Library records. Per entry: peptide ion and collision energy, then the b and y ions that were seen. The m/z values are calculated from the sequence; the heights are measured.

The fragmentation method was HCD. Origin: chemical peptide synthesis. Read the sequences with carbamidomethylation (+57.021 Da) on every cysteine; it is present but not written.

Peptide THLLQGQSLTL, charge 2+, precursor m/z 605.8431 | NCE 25
132.102;15 [y1]
233.150;100 [y2]
239.114;14 [b2]
346.234;4 [y3]
352.198;13 [b3]
389.714;6 [b7^2]
433.230;20 [b8^2]
465.282;12 [b4]
489.772;9 [b9^2]
540.296;82 [b10^2]
593.341;22 [b5]
618.346;5 [y6]
650.362;5 [b6]
746.404;4 [y7]
778.421;31 [b7]
865.453;35 [b8]
978.537;54 [b9]
1079.584;12 [b10]

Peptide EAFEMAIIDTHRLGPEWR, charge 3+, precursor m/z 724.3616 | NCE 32
175.119;15 [y1]
201.087;26 [b2]
348.155;10 [b3]
361.198;30 [y2]
477.198;7 [b4]
525.783;6 [y8^2]
576.307;56 [y9^2]
587.294;3 [y4]
633.821;20 [y10^2]
644.315;6 [y5]
679.276;2 [b6]
690.363;48 [y11^2]
746.905;63 [y12^2]
757.399;7 [y6]
782.423;100 [y13^2]
841.422;2 [b15^2]
847.943;90 [y14^2]
912.465;52 [y15^2]
985.999;27 [y16^2]
1021.517;4 [y17^2]

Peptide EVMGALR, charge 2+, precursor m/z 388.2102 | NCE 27
175.119;11 [y1]
229.118;11 [b2]
274.155;12 [y5^2]
288.203;11 [y2]
359.240;9 [y3]
416.262;100 [y4]
547.302;87 [y5]
646.370;2 [y6]

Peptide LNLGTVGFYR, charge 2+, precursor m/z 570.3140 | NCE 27
175.119;3 [y1]
228.134;100 [b2]
338.182;4 [y2]
341.218;11 [b3]
398.240;2 [b4]
456.751;3 [y8^2]
485.251;5 [y3]
499.287;2 [b5]
513.772;2 [y9^2]
542.272;43 [y4]
641.341;27 [y5]
742.388;20 [y6]
799.410;73 [y7]
912.494;49 [y8]
1026.537;8 [y9]